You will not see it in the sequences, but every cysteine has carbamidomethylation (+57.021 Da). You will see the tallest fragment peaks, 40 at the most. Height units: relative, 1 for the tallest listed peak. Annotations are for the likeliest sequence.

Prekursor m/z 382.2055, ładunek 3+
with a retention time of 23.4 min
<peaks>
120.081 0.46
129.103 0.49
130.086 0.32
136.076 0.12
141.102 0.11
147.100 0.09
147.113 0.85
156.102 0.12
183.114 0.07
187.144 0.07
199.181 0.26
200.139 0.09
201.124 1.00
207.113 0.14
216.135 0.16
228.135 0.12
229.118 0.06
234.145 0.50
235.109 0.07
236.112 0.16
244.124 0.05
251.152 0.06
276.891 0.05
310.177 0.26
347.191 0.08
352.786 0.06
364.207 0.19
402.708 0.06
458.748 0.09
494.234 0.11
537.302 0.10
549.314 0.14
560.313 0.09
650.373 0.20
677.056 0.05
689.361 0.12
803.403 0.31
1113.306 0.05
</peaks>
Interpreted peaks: 129.10 (y1-H2O), 130.09 (y1-NH3), 136.08 (imm. Y), 147.11 (y1), 200.14 (IN-CO internal), 201.12 (a2), 228.14 (IN internal), 229.12 (b2), 251.15 (HI internal), 310.18 (y2), 458.75 (y7²⁺), 494.23 (INEH internal), 560.31 (y4), 689.36 (y5), 803.40 (y6)
Candidate: DIINEHIYK
ID confidence: firm
Modifications: none; Elemental formula: C52H81N13O16; Calculated monoisotopic mass: 1143.5924 Da; Share of listed intensity explained: 56%; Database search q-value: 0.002; Precursor neutral mass: 1143.595 Da; Residues the ladder does not order: D1-I2, H6-I7

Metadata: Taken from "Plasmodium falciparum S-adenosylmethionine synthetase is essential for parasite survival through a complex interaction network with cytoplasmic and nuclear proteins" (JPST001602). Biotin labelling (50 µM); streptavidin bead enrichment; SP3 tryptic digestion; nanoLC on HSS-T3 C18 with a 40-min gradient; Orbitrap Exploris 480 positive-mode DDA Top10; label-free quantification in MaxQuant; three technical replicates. Experimental condition: organism: Plasmodium falciparum; strain: NF54; extract: streptavidin pull-down of biotinylated proteins; method: nanoLC-MS/MS Orbitrap Exploris 480 DDA positive mode. The digestion used trypsin. Frag. method: HCD.